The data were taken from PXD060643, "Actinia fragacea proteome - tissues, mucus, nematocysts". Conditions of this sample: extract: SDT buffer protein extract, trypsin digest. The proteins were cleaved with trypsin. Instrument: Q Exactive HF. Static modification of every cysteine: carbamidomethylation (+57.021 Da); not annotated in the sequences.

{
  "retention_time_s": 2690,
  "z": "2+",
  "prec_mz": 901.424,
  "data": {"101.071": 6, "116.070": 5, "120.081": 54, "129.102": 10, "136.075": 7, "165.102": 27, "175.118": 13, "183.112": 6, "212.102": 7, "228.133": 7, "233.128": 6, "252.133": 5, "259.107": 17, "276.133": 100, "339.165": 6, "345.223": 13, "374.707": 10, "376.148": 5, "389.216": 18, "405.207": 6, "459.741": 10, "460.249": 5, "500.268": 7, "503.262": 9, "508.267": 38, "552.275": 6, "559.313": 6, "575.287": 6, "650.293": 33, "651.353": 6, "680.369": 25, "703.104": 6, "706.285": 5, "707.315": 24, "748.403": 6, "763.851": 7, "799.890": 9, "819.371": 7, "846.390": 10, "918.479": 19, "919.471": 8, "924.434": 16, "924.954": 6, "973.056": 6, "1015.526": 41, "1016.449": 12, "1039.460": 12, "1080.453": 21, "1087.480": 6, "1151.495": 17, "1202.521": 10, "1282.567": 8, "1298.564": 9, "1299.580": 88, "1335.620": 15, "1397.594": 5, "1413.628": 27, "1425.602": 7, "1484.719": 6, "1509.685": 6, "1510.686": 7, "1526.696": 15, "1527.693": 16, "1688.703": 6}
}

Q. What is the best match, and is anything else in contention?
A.
1) FQLNPYDEDKFTER [0.99]

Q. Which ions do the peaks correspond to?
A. 101.071 is Imm-Q, 120.081 is Imm-F, 136.075 is Imm-Y, 175.118 is y1, 212.102 is internal NP, 228.133 is internal LN, 259.107 is b2-NH3, 276.133 is b2, 376.148 is internal PYD, 389.216 is b3, 405.207 is y3, 503.262 is b4, 552.275 is y4, 650.293 is y10++, 680.369 is y5, 707.315 is y11++, 763.851 is y12++, 819.371 is y13-NH3++, 924.434 is y7, 1039.460 is y8, 1202.521 is y9, 1282.567 is y10-NH3, 1299.580 is y10, 1413.628 is y11, 1509.685 is y12-NH3, 1510.686 is y12-NH3 isotope, 1526.696 is y12, 1527.693 is y12 isotope

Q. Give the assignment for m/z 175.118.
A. m/z: 175.118 | Ion: y1 | Description: the last residue (R), charge 1+